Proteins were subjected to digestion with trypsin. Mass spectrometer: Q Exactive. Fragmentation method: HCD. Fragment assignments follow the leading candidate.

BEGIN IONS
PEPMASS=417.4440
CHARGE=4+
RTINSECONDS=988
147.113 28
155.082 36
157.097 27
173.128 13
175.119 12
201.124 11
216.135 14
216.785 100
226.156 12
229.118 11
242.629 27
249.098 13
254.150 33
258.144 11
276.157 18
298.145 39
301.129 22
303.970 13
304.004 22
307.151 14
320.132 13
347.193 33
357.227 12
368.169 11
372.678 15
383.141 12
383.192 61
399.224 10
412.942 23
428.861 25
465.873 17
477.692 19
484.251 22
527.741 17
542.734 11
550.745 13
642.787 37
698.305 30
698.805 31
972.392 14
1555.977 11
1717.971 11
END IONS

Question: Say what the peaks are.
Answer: 147.113 is y1, 276.157 is y2, 347.193 is y3, 484.251 is y4, 242.629 is y4^2, 307.151 is y5^2, 972.392 is y8, 550.745 is y9^2, 642.787 is y11^2, 428.861 is y11^3, 155.082 is b2, 254.150 is b3, 383.192 is b4, 527.741 is b10^2, 258.144 is y2-H2O, 298.145 is y5-H2O^2, 477.692 is y8-H2O^2, 698.305 is y12-H2O^2, 226.156 is a3, 412.942 is prec-H2O^4, 157.097 is int. GV, 201.124 is int. VE-CO, 216.135 is int. SK, 229.118 is int. VE, 698.805 is y12-H2O^2 M+1

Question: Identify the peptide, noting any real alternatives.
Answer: PGVEPSKEDDEHAEK
P(correct): 99%
Next best: none close

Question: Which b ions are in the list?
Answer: b2, b3, b4 and b10.

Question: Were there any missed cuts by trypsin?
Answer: 1 missed, following K7.

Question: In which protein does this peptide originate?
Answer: Transport and Golgi organization protein 1 homolog (MIA3, Q0VC16), residues 868 to 882.